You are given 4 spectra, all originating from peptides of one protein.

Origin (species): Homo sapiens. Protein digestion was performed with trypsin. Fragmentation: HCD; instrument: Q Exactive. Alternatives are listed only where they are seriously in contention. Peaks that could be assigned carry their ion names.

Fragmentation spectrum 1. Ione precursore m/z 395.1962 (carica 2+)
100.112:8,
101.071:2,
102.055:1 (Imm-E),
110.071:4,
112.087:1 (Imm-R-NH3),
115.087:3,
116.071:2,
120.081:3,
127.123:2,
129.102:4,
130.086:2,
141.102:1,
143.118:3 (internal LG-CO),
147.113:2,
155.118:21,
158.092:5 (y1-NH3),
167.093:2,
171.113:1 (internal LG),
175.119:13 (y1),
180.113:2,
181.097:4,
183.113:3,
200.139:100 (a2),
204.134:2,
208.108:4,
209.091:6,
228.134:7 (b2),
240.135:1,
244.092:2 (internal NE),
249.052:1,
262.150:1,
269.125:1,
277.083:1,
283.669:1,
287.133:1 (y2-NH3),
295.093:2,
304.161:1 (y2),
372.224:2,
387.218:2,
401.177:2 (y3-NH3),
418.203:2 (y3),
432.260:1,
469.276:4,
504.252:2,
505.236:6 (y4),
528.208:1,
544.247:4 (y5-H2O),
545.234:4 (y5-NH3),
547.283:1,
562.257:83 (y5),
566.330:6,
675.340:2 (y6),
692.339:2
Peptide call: [+57.0215]-GLGSNER
ID confidence: fairly confident, 85%
Alternative assignments: n/a

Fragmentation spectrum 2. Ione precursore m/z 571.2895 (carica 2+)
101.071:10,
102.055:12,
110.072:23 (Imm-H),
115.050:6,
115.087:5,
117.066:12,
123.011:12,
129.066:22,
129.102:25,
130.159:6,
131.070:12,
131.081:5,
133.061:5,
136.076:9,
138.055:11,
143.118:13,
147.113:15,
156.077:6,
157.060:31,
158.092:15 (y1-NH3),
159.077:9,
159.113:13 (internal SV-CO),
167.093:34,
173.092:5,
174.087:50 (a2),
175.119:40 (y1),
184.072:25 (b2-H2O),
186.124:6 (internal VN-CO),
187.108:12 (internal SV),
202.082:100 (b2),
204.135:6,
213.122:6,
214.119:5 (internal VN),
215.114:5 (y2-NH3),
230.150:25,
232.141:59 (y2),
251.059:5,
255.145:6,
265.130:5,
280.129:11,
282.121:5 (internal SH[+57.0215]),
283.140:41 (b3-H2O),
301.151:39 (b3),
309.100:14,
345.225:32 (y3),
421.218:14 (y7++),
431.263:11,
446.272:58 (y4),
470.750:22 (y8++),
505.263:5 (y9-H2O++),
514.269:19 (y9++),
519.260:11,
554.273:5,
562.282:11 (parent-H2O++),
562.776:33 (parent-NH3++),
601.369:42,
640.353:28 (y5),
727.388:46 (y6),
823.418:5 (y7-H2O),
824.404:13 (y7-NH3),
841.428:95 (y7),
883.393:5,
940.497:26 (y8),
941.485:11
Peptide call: NSVNSH[+57.0215]TIGR
ID confidence: fairly confident, 90%
Alternative assignments: n/a

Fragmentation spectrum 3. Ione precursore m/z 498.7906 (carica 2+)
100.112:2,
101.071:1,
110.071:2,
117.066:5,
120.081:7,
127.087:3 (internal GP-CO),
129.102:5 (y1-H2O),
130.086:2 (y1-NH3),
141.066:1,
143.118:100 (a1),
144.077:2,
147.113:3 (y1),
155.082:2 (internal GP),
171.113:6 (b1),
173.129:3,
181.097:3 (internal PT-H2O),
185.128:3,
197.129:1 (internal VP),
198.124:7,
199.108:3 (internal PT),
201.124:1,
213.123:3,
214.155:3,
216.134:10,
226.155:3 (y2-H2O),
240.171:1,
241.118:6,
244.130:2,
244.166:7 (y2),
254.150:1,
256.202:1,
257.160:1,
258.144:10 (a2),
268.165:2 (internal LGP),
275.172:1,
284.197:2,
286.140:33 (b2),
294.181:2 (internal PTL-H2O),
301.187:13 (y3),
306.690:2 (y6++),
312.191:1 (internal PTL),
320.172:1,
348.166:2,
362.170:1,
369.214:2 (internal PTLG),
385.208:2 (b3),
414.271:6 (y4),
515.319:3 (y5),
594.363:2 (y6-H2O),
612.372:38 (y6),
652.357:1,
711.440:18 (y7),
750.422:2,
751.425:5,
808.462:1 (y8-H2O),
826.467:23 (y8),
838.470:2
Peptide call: [+57.0215]-IDVPTLGPK
ID confidence: fairly confident, 85%
Alternative assignments: n/a

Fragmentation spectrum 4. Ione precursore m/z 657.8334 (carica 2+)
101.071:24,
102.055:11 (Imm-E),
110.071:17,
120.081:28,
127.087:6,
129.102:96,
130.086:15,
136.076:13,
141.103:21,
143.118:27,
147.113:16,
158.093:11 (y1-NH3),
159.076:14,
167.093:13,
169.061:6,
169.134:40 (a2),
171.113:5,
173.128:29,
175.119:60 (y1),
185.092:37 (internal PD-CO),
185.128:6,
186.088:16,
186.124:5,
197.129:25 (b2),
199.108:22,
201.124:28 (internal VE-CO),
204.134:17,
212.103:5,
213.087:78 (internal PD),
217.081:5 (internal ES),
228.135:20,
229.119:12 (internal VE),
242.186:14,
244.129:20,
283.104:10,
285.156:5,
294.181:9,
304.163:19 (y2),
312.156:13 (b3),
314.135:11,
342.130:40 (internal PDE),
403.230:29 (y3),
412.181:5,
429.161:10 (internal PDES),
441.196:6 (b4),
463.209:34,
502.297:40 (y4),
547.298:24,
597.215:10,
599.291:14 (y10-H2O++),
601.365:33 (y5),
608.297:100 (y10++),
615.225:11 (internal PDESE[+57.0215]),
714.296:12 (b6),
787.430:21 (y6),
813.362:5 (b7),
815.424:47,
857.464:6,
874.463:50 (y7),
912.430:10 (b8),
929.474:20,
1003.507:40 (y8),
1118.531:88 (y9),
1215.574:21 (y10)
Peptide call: VPDESE[+57.0215]VVVER
ID confidence: fairly confident, 90%
Alternative assignments: n/a

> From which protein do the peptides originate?
Protein-glutamine gamma-glutamyltransferase E (TGM3, Q08188).

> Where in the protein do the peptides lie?
GLGSNER (47-53), NSVNSHTIGR (412-421), VPDESEVVVER (578-588), IDVPTLGPK (644-652).

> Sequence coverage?
5%, that is 37 of 693 residues.